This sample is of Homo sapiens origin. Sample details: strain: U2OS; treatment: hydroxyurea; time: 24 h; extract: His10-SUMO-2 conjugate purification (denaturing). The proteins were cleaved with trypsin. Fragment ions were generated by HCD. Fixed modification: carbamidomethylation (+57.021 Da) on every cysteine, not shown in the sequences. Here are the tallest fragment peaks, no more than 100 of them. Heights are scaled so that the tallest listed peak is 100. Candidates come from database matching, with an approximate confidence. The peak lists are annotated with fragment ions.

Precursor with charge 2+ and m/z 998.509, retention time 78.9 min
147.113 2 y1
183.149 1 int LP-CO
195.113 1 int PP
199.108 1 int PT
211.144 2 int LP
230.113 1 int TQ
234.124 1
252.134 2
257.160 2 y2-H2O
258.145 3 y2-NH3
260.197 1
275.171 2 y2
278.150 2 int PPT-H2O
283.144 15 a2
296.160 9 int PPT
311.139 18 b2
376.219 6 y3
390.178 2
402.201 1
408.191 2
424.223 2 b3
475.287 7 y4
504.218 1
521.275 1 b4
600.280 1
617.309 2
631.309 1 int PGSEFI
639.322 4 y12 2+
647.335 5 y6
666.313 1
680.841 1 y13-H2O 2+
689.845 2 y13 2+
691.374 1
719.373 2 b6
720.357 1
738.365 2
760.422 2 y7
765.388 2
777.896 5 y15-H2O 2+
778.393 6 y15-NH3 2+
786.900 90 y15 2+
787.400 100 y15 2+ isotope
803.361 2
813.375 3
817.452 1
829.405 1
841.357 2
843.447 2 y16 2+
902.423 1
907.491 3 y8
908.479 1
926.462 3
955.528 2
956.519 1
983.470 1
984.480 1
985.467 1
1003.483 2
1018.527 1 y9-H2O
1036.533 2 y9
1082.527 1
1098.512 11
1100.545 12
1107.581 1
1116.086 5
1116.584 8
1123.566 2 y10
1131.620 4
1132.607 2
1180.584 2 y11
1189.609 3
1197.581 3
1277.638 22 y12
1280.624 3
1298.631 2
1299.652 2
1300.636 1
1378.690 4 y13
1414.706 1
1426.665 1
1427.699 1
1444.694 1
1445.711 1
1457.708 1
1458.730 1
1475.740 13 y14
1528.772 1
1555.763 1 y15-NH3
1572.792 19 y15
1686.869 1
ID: FYLPPTPGSEFIGDVTQK (prob. 99%)
Molecular formula: C94H138N20O28
From protein: YEATS domain-containing protein 2 (YEATS2, Q9ULM3)
Precursor neutral mass: 1995.003 Da
Stretches of unproven order: F1-Y2, G13-D14